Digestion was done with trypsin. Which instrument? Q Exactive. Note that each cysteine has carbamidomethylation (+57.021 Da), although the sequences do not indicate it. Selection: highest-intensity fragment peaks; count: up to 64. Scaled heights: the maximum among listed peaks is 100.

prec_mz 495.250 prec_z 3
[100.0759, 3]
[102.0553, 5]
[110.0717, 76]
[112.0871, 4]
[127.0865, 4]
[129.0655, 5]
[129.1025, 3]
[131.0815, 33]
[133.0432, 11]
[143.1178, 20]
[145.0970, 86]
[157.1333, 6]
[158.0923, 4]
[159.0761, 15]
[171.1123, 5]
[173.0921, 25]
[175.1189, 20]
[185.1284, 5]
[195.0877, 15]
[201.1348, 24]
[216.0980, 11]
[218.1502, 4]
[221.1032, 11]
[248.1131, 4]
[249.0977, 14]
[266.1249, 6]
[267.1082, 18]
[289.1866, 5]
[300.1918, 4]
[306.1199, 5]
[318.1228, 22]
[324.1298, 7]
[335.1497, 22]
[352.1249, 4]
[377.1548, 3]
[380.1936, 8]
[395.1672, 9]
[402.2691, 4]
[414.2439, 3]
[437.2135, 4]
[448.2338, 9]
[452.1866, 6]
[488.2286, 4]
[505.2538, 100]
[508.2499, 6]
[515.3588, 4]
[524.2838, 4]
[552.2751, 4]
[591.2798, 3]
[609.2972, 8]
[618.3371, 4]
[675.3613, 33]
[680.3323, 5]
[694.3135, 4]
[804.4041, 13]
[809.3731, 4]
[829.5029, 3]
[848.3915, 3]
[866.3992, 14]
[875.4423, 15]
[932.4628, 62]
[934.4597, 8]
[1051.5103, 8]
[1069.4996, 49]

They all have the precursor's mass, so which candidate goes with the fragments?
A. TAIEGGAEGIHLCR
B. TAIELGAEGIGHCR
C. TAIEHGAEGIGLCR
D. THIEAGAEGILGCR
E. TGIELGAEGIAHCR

Choose C, TAIEHGAEGIGLCR.

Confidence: secure, 99%
Fragment ions: 102.06 E immonium; 110.07 H immonium; 112.09 R-NH3 immonium; 129.07 GA internal; 133.04 C(cam) immonium; 143.12 GI-CO internal; 145.10 a(2); 157.13 AI-CO internal; 158.09 y(1)-NH3; 171.11 GI internal; 173.09 b(2); 175.12 y(1); 185.13 AI internal; 195.09 HG internal; 249.10 EH-H2O internal; 266.12 HGA internal; 267.11 EH internal; 306.12 EHG-H2O internal; 318.12 y(2)-NH3; 324.13 EHG internal; 335.15 y(2); 380.19 IEH internal; 395.17 EHGA internal; 437.21 IEHG internal; 448.23 y(3); 488.23 y(4)-NH3; 505.25 y(4); 524.28 a(5); 552.28 b(5); 609.30 b(6); 618.34 y(5); 675.36 y(6); 680.33 b(7); 804.40 y(7); 809.37 b(8); 848.39 b(9)-H2O; 866.40 b(9); 875.44 y(8); 932.46 y(9); 1051.51 y(10)-H2O
Probably co-isolated: SAGASVLIAAK (2+, m/z 494.30): 159.08 b(2); 216.10 b(3); 218.15 y(2); 289.19 y(3); 402.27 y(4); 515.36 y(5)